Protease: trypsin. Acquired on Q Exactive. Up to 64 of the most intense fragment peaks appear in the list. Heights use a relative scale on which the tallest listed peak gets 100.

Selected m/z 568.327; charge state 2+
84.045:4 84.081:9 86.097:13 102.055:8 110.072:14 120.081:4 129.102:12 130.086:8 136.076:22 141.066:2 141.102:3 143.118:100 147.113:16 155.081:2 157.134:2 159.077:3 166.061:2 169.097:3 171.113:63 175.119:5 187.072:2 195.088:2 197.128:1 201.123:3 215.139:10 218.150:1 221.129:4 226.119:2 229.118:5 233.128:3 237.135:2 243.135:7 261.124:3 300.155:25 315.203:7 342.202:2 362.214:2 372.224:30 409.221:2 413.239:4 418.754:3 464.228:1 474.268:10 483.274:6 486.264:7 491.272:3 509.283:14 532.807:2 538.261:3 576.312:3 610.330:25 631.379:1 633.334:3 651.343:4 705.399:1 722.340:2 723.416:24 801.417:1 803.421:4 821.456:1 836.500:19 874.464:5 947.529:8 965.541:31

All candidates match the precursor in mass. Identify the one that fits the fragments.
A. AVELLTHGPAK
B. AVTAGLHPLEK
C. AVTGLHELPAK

The answer is AVELLTHGPAK, option A. Ion matches (b and y): 17 for A, 5 for B and 8 for C.

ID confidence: 99%
Fragment annotation:
immonium E-H2O: 84.045
immonium K-NH3: 84.081
immonium L/I: 86.097
immonium E: 102.055
immonium H: 110.072
y(1)-H2O: 129.102
y(1)-NH3: 130.086
int(PA-CO): 141.102
a(2): 143.118
y(1): 147.113
int(GP): 155.081
int(PA): 169.097
b(2): 171.113
int(HG): 195.088
int(LT-H2O): 197.128
y(2)-NH3: 201.123
int(LT): 215.139
y(2): 218.150
int(GPA): 226.119
int(VE): 229.118
int(EL): 243.135
b(3): 300.155
y(3): 315.203
int(VEL): 342.202
y(7) 2+: 362.214
y(4): 372.224
int(LTHG): 409.221
b(4): 413.239
y(8) 2+: 418.754
y(9)-H2O 2+: 474.268
y(9) 2+: 483.274
b(10)-H2O 2+: 486.264
y(5): 509.283
y(10) 2+: 532.807
y(6): 610.330
y(7)-H2O: 705.399
y(7): 723.416
b(8): 821.456
y(8): 836.500
y(9)-H2O: 947.529
y(9): 965.541